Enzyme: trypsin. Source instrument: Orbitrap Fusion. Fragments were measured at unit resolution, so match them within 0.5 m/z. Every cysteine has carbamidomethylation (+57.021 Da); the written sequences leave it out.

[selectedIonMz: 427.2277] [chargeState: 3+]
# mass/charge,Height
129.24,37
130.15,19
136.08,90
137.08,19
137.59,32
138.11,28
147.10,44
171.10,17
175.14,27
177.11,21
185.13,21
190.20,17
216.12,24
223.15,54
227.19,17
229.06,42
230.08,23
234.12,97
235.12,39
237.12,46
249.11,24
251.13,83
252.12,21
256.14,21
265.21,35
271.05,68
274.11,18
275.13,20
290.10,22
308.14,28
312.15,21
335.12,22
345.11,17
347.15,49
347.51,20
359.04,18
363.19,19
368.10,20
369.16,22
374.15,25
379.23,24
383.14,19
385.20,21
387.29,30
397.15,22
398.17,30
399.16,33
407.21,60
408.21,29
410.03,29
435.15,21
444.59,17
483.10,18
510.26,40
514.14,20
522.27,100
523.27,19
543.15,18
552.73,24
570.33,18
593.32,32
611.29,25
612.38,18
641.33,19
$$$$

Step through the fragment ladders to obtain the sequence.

From precursor m/z 427.2277 and charge 3+, the neutral mass comes to 1278.661 Da.

Starting from water plus a proton (19.018), the y series reads from the C-terminus:
y1 147.10: +128.08 = K/Q
y2 234.12: +87.02 = S
y3 347.15: +113.03 = L/I
y4 510.26: +163.11 = Y
y5 611.29: +101.03 = T
Interval from the last y ion to the full peptide (MH+): 668.38 = an open gap

b series read N-terminus first; origin at a proton (1.007):
b2 251.13: +250.12 = a gap that fits H + L/I, or S + Y (order open)
b3 308.14: +57.01 = G
b4 407.21: +99.07 = V
b5 522.27: +115.06 = D

From b 522.27, y 611.29 and the neutral mass: 147.12 = F

These steps get as far as <250.12>GVDFTYLS(K/Q), leaving the gaps open. Leu and Ile weigh the same, so both are written L.

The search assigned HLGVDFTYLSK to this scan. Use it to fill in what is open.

- HL: calculated 250.143, observed 250.12
Calculated mass 1278.661 Da; observed 1278.661 Da.

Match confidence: confident, 99%
Fragment ions:
imm. Y	136.08
y(1)	147.10
y(2)-H2O	216.12
a(2)	223.15
y(2)	234.12
b(2)	251.13
b(3)-H2O	290.10
b(3)	308.14
b(6)++	335.12
y(3)	347.15
b(4)	407.21
y(4)	510.26
b(5)	522.27
b(5) M+1	523.27
y(5)	611.29